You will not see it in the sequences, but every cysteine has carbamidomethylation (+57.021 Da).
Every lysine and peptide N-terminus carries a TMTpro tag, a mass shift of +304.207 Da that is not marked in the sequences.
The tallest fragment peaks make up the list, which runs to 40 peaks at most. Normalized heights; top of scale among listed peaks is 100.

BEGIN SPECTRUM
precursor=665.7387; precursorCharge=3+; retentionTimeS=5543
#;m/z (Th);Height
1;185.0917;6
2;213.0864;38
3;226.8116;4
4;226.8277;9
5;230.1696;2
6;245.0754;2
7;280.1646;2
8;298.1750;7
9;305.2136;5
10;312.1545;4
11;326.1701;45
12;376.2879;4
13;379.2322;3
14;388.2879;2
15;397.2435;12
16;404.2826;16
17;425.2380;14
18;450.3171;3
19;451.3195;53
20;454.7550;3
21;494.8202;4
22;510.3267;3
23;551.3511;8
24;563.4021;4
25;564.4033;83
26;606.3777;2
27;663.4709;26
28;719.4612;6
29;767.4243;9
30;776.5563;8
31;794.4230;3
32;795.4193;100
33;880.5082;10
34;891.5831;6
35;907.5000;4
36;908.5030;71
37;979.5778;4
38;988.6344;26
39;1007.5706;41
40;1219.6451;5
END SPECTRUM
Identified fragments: {"185.0917": "int PD-28", "213.0864": "int PD", "245.0754": "int DE", "305.2136": "cleaved tag", "312.1545": "int VPD", "326.1701": "int PDL", "376.2879": "a1", "404.2826": "b1", "425.2380": "int IVPD", "451.3195": "y1", "494.8202": "y6^2+", "551.3511": "b2", "564.4033": "y2", "663.4709": "y3", "767.4243": "a4", "776.5563": "y4", "795.4193": "b4", "880.5082": "a5", "891.5831": "y5", "908.5030": "b5", "979.5778": "a6", "988.6344": "y6", "1007.5706": "b6", "1219.6451": "b8"}
Best hit: VFDEIVPDLVLK [almost certain]
Mods: only the fixed ones; Theoretical neutral mass: 1994.1949 Da; Mass error: -0.3 ppm; Share of listed intensity explained: 89%; Protein match: Type III pantothenate kinase (coaX, Q6MHI0); Organism: Bdellovibrio bacteriovorus

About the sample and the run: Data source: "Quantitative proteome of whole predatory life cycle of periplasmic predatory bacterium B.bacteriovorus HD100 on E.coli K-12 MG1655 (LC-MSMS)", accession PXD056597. Derived from Bdellovibrio bacteriovorus HD100. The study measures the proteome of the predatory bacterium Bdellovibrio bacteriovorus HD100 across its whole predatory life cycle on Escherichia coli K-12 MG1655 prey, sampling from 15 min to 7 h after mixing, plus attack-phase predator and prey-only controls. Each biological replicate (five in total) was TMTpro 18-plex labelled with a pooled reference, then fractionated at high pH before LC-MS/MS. Sample conditions: strain: HD100 and K-12 MG1655; material: cell pellet; genotype: wild type; medium: Ca/HEPES buffer. Proteins were subjected to digestion with trypsin. Spectra were acquired on Orbitrap Fusion Lumos.